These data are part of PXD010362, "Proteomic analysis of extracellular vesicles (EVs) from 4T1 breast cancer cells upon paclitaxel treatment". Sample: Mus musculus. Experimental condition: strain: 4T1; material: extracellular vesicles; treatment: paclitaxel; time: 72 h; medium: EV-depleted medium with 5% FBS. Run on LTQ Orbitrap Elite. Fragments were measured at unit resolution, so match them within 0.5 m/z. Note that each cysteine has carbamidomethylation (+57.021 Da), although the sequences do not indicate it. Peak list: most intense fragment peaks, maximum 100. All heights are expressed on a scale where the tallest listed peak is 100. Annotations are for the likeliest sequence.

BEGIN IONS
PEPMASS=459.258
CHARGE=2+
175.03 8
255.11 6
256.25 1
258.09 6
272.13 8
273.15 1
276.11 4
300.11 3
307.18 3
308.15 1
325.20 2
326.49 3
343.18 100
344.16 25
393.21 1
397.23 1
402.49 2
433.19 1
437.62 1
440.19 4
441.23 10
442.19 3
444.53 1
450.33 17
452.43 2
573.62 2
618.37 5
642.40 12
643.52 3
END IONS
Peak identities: none
Proposed peptides: unidentified
Precursor neutral mass: 916.501 Da